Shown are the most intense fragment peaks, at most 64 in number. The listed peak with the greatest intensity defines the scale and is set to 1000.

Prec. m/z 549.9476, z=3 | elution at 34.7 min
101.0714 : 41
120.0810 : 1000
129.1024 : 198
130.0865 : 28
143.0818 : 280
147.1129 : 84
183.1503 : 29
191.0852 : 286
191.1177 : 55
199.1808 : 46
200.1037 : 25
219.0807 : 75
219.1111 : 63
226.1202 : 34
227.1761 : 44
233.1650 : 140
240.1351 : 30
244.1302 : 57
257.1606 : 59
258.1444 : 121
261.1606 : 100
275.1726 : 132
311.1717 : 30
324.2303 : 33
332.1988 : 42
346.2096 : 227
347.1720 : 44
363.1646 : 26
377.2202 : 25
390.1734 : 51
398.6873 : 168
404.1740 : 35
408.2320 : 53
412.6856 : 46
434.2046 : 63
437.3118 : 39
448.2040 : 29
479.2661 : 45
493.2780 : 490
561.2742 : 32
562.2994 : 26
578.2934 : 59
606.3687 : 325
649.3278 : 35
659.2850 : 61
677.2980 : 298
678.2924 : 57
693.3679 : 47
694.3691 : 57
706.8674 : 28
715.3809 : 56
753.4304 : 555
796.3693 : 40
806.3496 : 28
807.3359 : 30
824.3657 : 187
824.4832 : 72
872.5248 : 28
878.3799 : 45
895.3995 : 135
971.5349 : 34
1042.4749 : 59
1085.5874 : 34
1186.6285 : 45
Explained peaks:
101.0714	immonium Q
120.0810	immonium F
129.1024	y1-H2O
130.0865	y1-NH3
147.1129	y1
191.0852	a2
200.1037	int AQ
219.0807	b2
233.1650	int FL-CO
244.1302	int DK
257.1606	y2-H2O
258.1444	y2-NH3
261.1606	int FL
275.1726	y2
332.1988	int AFL
346.2096	y3
347.1720	int FAQ
377.2202	y6++
404.1740	b7-NH3++
408.2320	int FLF
412.6856	b7++
434.2046	int TNFA
448.2040	b8++
479.2661	int FAFL
493.2780	y4
606.3687	y5
659.2850	b6-H2O
677.2980	b6
706.8674	y12-NH3++
715.3809	y12++
753.4304	y6
796.3693	a7
806.3496	b7-H2O
807.3359	b7-NH3
824.3657	b7
878.3799	b8-NH3
895.3995	b8
971.5349	y8
1042.4749	b9
1085.5874	y9
1186.6285	y10
Potential peptides:
1) SMDKTNFAFLFAQK (very strong, 99%)
Calculated monoisotopic mass: 1646.8127 Da | Mass error: +5.0 ppm | Cleavages seen: 11 of 13 | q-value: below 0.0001 | From protein: Anthranilate phosphoribosyltransferase (trpD, Q6LYI4) | Position in protein: 132-145 | Protein's organism: Methanococcus maripaludis | Observed mass: 1646.821 Da

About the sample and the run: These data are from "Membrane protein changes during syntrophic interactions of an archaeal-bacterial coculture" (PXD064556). The study covers Nitratidesulfovibrio vulgaris str. Hildenborough and Methanococcus maripaludis S2. Sample details: treatment: monoculture; material: whole cells; medium: CCMA medium, anaerobic, 37 °C; time: stationary phase. The digesting enzyme was trypsin. Fragmentation: HCD; instrument: Orbitrap Exploris 480.